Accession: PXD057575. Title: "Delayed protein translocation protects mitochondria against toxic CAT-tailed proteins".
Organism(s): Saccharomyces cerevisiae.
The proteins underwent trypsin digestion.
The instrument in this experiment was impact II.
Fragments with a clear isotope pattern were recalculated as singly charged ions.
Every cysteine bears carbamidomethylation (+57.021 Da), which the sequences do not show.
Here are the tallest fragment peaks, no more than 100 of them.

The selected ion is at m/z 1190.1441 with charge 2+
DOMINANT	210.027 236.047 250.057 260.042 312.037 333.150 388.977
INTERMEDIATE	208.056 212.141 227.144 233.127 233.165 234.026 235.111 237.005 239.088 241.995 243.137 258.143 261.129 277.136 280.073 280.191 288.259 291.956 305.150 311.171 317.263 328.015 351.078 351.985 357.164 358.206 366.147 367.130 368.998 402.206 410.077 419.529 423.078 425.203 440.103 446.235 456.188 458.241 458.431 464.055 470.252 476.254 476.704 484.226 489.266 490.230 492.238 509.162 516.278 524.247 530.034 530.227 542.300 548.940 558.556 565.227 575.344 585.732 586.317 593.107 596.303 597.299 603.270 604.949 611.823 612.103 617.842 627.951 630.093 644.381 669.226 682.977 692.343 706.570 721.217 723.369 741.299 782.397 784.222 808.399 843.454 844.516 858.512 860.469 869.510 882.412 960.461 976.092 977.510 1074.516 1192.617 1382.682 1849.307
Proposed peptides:
1. NAFISQFSLILADDSIVTSLPK, about even, 60%
2. none of these, about even, 40%
Neutral mass: 2378.274 Da
Interpreted peaks:
333.150,b3
446.235,b4
808.399,b7
844.516,y8